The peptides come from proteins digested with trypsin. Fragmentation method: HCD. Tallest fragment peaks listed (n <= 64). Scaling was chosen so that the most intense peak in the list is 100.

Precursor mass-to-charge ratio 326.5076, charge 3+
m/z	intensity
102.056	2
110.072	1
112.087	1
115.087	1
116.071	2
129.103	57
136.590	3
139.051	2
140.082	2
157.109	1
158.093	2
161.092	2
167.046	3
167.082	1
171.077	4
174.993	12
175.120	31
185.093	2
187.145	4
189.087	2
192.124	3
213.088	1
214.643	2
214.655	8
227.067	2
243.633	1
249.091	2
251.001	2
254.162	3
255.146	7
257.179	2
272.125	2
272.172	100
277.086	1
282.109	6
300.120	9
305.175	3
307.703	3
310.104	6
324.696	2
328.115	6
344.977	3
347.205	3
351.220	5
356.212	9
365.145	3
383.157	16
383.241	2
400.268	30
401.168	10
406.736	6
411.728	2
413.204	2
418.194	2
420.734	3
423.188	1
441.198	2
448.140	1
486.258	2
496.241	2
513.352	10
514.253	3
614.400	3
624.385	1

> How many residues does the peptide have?
8 amino acid residues.

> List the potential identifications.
{"M[Oxidation]ESTIKPR": "99%"}

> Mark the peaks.
y2 272.172, y1 175.120, y3 400.268, y4 513.352, b4-CH4SO 401.168, b3-CH4SO 300.120, y2-NH3 255.146, y7-H2O++ 406.736, y6++ 351.220, internal-ST-H2O 171.077, b5-CH4SO 514.253, y2-H2O 254.162, y5 614.400, y2++ 136.590, y3-NH3++ 192.124, p-CH4SO+++ 305.175, y5++ 307.703, y1-NH3 158.093, internal-ST 189.087, y3-NH3 383.241, y4++ 257.179, internal-ST-CO 161.092, a2 249.091, imm(E) 102.056, y1-H2O 157.109, imm(R-NH3) 112.087, b2 277.086, b2-CH4SO 213.088

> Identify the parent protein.
MICOS complex subunit MIC25 (CHCHD6, Q9BRQ6, Homo sapiens), residues 184 to 191.

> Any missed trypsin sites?
Missed sites: 0.

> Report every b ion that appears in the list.
b2.